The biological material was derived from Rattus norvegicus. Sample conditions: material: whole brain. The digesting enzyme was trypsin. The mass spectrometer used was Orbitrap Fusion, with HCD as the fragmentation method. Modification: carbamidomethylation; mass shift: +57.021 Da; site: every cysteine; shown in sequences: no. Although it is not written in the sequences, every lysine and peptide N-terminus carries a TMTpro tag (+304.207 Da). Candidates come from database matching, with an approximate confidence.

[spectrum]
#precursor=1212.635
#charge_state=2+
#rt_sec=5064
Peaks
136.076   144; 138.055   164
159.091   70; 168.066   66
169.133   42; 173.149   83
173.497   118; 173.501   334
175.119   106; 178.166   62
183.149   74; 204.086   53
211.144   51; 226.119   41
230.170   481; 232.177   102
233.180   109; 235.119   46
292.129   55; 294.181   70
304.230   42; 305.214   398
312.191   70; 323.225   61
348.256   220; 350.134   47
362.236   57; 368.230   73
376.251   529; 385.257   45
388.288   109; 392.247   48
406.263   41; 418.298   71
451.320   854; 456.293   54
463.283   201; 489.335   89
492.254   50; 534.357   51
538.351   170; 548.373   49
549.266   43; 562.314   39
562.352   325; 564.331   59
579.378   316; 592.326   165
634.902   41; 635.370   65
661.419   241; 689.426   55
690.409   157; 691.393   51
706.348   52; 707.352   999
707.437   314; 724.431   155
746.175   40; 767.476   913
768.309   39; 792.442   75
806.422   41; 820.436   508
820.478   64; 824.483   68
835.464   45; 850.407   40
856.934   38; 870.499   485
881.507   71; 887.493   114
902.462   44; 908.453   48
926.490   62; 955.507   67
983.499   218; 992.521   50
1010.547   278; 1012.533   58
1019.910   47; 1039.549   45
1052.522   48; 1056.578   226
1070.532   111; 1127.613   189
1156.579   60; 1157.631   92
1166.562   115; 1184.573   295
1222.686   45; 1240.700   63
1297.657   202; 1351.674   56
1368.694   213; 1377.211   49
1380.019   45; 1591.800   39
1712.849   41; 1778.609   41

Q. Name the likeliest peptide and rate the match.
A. ASEDIYSNLAWYQQK
Estimated confidence: confident, 99%
Also possible: nothing close

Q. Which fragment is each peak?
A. 451.32 -> y1; 579.38 -> y2; 707.44 -> y3; 870.50 -> y4; 1056.58 -> y5; 1127.61 -> y6; 1240.70 -> y7; 376.25 -> b1; 463.28 -> b2; 592.33 -> b3; 707.35 -> b4; 820.44 -> b5; 983.50 -> b6; 1070.53 -> b7; 1184.57 -> b8; 1297.66 -> b9; 1368.69 -> b10; 562.35 -> y2-17; 689.43 -> y3-18; 690.41 -> y3-17; 1039.55 -> y5-17; 1052.52 -> b7-18; 1166.56 -> b8-18; 1351.67 -> b10-17; 348.26 -> a1; 564.33 -> a3; 792.44 -> a5; 955.51 -> a6; 1156.58 -> a8; 292.13 -> int. YQ; 136.08 -> Y immonium; 159.09 -> W immonium; 305.21 -> intact tag

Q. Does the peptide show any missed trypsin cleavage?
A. No site was missed.

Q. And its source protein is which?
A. RCG53375 (rCG_53375, A6KMZ9), residues 45 to 59 (not unique: other genes encoding it, 3).

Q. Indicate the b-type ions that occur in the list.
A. b1, b2, b3, b4, b5, b6, b7, b8, b9 and b10.

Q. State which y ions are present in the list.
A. y1, y2, y3, y4, y5, y6 and y7.